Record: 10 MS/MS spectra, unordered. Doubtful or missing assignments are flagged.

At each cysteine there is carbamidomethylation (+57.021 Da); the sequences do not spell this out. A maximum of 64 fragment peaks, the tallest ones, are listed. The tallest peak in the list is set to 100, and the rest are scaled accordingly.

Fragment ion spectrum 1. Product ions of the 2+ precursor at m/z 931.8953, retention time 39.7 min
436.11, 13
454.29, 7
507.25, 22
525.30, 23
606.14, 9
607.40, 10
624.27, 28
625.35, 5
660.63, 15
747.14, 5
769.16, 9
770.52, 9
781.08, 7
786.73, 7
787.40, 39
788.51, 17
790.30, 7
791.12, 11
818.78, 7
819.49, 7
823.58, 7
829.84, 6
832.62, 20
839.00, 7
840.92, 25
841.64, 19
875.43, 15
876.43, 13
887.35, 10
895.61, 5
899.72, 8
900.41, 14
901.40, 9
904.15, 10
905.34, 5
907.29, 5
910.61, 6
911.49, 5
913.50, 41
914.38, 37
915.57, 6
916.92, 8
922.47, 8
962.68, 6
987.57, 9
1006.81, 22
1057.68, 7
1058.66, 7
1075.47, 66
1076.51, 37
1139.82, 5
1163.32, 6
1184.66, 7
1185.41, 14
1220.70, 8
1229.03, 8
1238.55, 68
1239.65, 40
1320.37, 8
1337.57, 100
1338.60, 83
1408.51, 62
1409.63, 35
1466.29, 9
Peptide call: ADDDKDSQSLYVAGNTY as its M+1 isotope
Reliability: leaning, 75%
Competing matches: ADDDKDSQ[Deamidated]SLYVAGNTY [doubtful, 10%]
Either deamidation, or the instrument picked a heavier isotope.
Observed mass: 1861.776 Da (M+1 peak)
Peak annotations for the first candidate:
  1337.57 b12
  1338.60 b12 isotope
  1238.55 b11
  1075.47 b10
  1408.51 b13
  1239.65 b11 isotope
  787.40 y7
  1076.51 b10 isotope
  1409.63 b13 isotope
  624.27 y6
  840.92 b16^2
  525.30 y5
  507.25 y5-H2O
  788.51 y7 isotope
  875.43 b8
  900.41 y8
  436.11 y4-H2O
  987.57 y9
  901.40 y8 isotope
  922.47 parent-H2O^2
  781.08 y14^2
  1184.66 y11-H2O
  454.29 y4
  625.35 y6 isotope

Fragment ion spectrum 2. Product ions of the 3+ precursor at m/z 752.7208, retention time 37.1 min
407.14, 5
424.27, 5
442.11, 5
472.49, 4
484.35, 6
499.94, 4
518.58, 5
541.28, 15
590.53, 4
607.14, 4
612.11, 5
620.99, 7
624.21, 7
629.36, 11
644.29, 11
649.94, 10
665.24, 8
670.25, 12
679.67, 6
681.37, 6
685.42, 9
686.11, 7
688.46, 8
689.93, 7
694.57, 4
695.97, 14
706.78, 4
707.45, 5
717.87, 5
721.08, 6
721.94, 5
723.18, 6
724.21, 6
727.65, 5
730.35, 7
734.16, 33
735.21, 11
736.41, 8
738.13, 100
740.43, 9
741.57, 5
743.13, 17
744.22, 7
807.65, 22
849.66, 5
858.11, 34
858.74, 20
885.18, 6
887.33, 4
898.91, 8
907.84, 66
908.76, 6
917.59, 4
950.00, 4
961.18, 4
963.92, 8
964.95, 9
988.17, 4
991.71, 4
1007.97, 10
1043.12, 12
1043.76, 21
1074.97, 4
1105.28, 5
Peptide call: AVASLVTDEASEQAAAAPQNRR as its M+1 isotope
Reliability: confident, 98%
Bonds covered: 8 of 21 | Observed mass: 2255.141 Da (M+1 peak) | Residues whose order the peaks leave open: A1-V2, S4-L5, D8-E9, S11-A17, P18-R22
Peak annotations:
  907.84 y17^2
  858.11 y16^2
  807.65 y15^2
  541.28 b6
  695.97 y20^3
  1043.12 y20^2
  670.25 y5
  1007.97 y19^2
  649.94 y12^2
  685.42 y13^2
  424.27 b5-H2O

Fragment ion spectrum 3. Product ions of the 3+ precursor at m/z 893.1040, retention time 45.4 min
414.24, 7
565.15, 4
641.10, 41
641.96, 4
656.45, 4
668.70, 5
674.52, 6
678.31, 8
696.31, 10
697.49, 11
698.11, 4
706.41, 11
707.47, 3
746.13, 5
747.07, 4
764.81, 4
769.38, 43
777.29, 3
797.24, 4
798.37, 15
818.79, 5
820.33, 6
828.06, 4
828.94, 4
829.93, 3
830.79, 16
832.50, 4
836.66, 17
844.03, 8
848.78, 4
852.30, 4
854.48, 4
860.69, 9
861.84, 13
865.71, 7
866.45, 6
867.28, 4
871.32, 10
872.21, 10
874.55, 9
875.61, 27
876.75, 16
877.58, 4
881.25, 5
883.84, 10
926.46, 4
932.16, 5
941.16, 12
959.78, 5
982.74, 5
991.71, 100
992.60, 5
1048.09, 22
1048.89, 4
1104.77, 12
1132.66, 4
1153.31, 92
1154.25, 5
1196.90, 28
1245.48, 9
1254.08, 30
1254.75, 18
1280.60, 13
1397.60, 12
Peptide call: AVDSPLITEDQ[Deamidated]NIPEGHM[Oxidation]ALDIGPK
Reliability: tentative, 50%
Competing matches: AVDSPLITEDQN[Deamidated]IPEGHM[Oxidation]ALDIGPK [tentative, 50%]
Same sequence; the site is what is uncertain.
Observed mass: 2676.290 Da
Peak annotations for the first candidate:
  991.71 y18^2
  1153.31 y21^2
  769.38 y21^3 or a8
  641.10 y12^2
  1254.08 y23^2
  1196.90 y22^2
  1048.09 y19^2
  836.66 y23^3
  798.37 y22^3
  1280.60 y12
  941.16 y17^2
  1397.60 b13
  1104.77 y20^2
  697.49 y13^2
  696.31 b7
  1245.48 y23-NH3^2 or y23-H2O^2
  678.31 b7-H2O
  414.24 y4
  818.79 y15^2
  926.46 b9
  797.24 b8
  565.15 b6-H2O
  1132.66 b21^2

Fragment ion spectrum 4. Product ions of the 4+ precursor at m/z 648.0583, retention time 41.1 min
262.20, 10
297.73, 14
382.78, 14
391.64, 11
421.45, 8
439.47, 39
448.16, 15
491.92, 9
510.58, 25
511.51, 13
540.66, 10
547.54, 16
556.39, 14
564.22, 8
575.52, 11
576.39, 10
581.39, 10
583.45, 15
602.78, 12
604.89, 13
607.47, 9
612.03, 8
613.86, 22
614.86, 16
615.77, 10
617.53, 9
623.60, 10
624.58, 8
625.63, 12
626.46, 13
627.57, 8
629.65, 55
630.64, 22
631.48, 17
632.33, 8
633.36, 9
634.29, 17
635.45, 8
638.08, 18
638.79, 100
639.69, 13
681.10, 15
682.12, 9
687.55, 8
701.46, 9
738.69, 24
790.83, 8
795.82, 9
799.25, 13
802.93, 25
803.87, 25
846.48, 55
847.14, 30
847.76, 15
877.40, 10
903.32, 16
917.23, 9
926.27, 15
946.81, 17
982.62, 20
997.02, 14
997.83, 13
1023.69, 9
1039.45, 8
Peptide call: RNHDATSLSEDFSETCIIPTHR as its M+3 isotope
Reliability: confident, 99%
Bonds covered: 8 of 21 | Observed mass: 2588.204 Da (M+3 peak) | Residues whose order the peaks leave open: R1-D4, T6-S7, S13-R22
Peak annotations:
  846.48 y14^2
  802.93 y13^2
  738.69 y12^2
  613.86 b11^2
  982.62 b17^2 or b9
  681.10 y11^2
  556.39 b10^2
  997.02 y17^2
  297.73 b5^2
  391.64 b7^2
  877.40 b8-H2O
  262.20 b4^2
  491.92 b9^2
  607.47 y10^2
  687.55 b12^2

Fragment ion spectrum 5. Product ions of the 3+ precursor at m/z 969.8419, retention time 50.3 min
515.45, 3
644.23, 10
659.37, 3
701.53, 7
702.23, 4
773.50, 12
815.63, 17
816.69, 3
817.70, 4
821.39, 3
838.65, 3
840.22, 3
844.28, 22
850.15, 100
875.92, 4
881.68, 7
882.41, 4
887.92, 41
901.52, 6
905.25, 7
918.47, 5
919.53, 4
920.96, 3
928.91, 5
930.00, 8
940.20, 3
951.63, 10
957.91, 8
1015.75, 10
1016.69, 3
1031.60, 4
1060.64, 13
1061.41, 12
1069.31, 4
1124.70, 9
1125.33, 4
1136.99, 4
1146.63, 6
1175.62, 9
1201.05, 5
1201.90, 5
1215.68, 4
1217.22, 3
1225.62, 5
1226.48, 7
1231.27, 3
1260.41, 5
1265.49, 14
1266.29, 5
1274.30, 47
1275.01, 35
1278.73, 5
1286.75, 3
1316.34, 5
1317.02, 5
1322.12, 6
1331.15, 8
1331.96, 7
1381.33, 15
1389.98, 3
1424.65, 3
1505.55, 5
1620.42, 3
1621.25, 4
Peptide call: FVLPTTKFDLDIDDASLNKGQQALEK as its M+1 isotope
Reliability: tentative, 60%
Competing matches: FVLPTTKFDLDIDDASLN[Deamidated]KGQQALEK [doubtful, 5%]
Either deamidation, or the instrument picked a heavier isotope.
Observed mass: 2906.504 Da (M+1 peak)
Peak annotations for the first candidate:
  850.15 y23^3
  1274.30 y23^2
  887.92 y24^3
  815.63 y15^2
  1265.49 y23-H2O^2
  1060.64 y19^2
  773.50 y7
  1015.75 y9
  644.23 y12^2
  1124.70 y20^2
  1331.15 y24^2
  901.52 y8
  1316.34 b24^2
  1225.62 y22^2
  1031.60 b9-H2O
  1286.75 y12
  659.37 b6
  1016.69 y9 isotope

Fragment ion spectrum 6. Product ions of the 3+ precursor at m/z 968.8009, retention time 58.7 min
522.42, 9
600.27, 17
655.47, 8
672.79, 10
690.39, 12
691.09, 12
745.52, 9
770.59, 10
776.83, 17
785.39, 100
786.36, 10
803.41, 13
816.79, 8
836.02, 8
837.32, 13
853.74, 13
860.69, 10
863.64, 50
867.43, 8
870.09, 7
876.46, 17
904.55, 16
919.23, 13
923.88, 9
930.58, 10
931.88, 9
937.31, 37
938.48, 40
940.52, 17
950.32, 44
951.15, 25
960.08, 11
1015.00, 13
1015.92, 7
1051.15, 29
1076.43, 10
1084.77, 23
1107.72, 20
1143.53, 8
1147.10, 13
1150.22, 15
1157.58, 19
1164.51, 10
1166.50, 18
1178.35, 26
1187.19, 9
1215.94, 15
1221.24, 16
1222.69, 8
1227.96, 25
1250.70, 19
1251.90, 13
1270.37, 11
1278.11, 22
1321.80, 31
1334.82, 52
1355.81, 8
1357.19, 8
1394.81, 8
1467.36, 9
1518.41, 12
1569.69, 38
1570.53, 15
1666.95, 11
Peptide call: NFSEIVIDIFRPYAPNSGM[Oxidation]MTVEEK as its M+1 isotope
Reliability: doubtful, 35%
Competing matches: NFSEIVIDIFRPYAPNSGMM[Oxidation]TVEEK as its M+1 isotope [doubtful, 35%]; N[Deamidated]FSEIVIDIFRPYAPNSGM[Oxidation]MTVEEK [doubtful, 25%]; NFSEIVIDIFRPYAPN[Deamidated]SGM[Oxidation]MTVEEK [doubtful, 5%]
Observed mass: 2903.381 Da (M+1 peak)
Peak annotations for the first candidate:
  785.39 y14^2
  1334.82 b11
  863.64 y15^2
  1569.69 y14
  937.31 y16^2
  1321.80 y23^2
  1051.15 y18^2
  1084.77 b19^2
  1278.11 y22^2
  1107.72 y19^2
  940.52 y8
  1570.53 y14 isotope
  1150.22 b20^2
  803.41 b7
  690.39 b6
  655.47 y12^2

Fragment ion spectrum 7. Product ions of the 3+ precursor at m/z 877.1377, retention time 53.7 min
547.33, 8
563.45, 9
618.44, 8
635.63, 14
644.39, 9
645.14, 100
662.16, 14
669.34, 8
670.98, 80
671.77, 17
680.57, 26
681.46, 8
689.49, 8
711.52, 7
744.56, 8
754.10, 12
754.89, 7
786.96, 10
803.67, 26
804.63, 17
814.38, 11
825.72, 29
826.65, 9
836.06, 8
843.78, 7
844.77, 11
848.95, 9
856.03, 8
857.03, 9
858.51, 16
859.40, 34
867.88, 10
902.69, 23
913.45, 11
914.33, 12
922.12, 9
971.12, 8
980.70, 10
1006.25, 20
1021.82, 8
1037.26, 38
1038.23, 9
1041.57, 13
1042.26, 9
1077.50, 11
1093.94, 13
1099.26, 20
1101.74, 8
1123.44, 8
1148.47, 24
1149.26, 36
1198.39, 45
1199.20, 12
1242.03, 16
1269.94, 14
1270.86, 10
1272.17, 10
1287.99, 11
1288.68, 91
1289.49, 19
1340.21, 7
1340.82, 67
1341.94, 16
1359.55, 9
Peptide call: LSELLLRPVTFAPDCLNAADVVSK as its M+1 isotope
Reliability: tentative, 55%
Competing matches: LSELLLRPVTFAPDCLN[Deamidated]AADVVSK [doubtful, 35%]
Either deamidation, or the instrument picked a heavier isotope.
Observed mass: 2628.391 Da (M+1 peak)
Peak annotations for the first candidate:
  645.14 y12^2
  1288.68 y12
  670.98 b12^2
  1340.82 b12
  1198.39 b22^2
  1037.26 y19^2
  825.72 b7
  680.57 y13^2
  803.67 y8
  902.69 y17^2
  1099.26 b20^2
  1006.25 b18^2
  1289.49 y12 isotope
  1242.03 b23^2
  1341.94 b12 isotope
  1269.94 b11
  635.63 b11^2
  662.16 b12-H2O^2
  1041.57 b19^2
  1093.94 y20^2
  754.10 y14^2
  980.70 y18^2
  1270.86 b11 isotope
  857.03 b15^2
  826.65 b7 isotope
  547.33 y5
  1021.82 b9
  689.49 y7
  618.44 y6

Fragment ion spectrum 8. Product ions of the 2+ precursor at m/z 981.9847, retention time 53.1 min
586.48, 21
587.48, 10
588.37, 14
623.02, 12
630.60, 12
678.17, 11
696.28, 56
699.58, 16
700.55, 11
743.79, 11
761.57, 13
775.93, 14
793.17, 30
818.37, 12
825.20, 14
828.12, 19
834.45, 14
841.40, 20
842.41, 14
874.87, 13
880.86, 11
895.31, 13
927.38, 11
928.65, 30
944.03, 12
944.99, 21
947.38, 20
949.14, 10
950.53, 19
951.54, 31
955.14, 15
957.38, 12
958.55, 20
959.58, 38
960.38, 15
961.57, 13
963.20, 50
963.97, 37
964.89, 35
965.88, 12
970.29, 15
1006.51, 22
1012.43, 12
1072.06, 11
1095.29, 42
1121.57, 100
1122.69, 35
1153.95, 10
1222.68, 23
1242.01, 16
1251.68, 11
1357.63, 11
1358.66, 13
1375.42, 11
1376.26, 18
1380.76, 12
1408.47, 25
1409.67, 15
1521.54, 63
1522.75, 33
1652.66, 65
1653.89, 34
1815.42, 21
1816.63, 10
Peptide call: RGTLCFGTIDTWLMYK as its M+1 isotope
Reliability: confident, 99%
Bonds covered: 8 of 15 | Observed mass: 1961.955 Da (M+1 peak) | Residues whose order the peaks leave open: R1-G2, T3-C5, F6-I9, Y15-K16
Peak annotations:
  1121.57 b10
  1652.66 b14
  1521.54 b13
  1122.69 b10 isotope
  1408.47 b12
  1222.68 b11
  1006.51 b9
  841.40 y6
  842.41 y6 isotope
  588.37 b5
  874.87 y14^2
  1357.63 y11-NH3

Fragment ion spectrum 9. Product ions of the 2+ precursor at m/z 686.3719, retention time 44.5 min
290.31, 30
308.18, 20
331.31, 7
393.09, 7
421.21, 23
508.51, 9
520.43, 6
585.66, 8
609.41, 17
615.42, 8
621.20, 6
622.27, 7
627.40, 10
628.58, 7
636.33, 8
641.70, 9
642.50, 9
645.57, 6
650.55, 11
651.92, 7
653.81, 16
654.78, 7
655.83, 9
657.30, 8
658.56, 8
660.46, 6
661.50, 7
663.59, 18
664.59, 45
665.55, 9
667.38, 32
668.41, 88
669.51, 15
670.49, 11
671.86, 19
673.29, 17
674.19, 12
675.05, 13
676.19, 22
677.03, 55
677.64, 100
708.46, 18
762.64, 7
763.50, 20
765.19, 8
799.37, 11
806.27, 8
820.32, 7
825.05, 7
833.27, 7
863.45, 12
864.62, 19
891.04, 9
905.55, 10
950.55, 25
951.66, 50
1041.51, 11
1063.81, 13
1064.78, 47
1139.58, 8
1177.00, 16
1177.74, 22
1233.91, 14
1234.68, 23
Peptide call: HGLLSTVGFQ[Deamidated]VGR
Reliability: fairly confident, 95%
Bonds covered: 8 of 12 | Observed mass: 1370.729 Da | Residues whose order the peaks leave open: G8-Q10, V11-R13
Peak annotations:
  677.64 parent-H2O^2
  951.66 y9
  1064.78 y10
  664.59 y6
  290.31 b3-H2O
  421.21 b4
  1234.68 y12
  1177.74 y11
  763.50 y7
  308.18 b3
  864.62 y8
  708.46 b7
  609.41 b6
  1041.51 b10
  508.51 b5
  665.55 y6 isotope
  331.31 y3

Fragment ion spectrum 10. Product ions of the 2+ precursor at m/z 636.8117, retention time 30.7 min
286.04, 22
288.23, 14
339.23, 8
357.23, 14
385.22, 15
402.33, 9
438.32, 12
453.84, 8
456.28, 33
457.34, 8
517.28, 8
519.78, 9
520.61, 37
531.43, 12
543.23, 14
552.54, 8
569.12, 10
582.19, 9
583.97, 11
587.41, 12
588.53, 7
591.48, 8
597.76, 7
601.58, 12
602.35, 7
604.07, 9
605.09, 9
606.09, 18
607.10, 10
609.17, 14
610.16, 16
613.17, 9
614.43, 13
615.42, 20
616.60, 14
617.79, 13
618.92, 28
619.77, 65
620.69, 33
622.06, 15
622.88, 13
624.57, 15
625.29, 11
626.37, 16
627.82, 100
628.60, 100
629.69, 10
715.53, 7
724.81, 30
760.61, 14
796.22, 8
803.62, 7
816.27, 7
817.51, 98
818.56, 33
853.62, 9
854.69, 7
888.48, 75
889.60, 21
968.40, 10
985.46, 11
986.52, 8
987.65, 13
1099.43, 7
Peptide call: VGEVAGNN[Deamidated]ENLR
Reliability: tentative, 45%
Competing matches: VGEVAGN[Deamidated]NENLR [tentative, 45%]; VGEVAGNNEN[Deamidated]LR [doubtful, 5%]
Same sequence; the site is what is uncertain.
Observed mass: 1271.609 Da
Peak annotations for the first candidate:
  627.82 parent-H2O^2
  817.51 y7
  888.48 y8
  456.28 b5
  818.56 y7 isotope
  286.04 b3
  889.60 y8 isotope
  385.22 b4
  288.23 y2
  357.23 a4
  987.65 y9
  438.32 b5-H2O
  531.43 y4
  587.41 y11^2
  985.46 b10
  968.40 b10-NH3
  402.33 y3
  986.52 b10 isotope
  457.34 b5 isotope
  1099.43 y10-NH3

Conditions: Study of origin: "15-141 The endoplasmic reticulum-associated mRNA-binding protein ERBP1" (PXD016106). Origin (species): Trypanosoma brucei. The study characterises the Trypanosoma brucei ER-associated mRNA-binding protein ERBP1. Proteins co-purifying with TAP-tagged ERBP1 from bloodstream-form cells were identified by LC-MS in three independent experiments, with TAP-GFP cell lines as control. Experimental condition: material: bloodstream-form cells, affinity-purified protein complexes; extract: tandem affinity purification eluate. Proteins were digested with trypsin. Recorded with CID fragmentation (instrument: LTQ Orbitrap). Expect fragment mass errors of up to 0.5 m/z.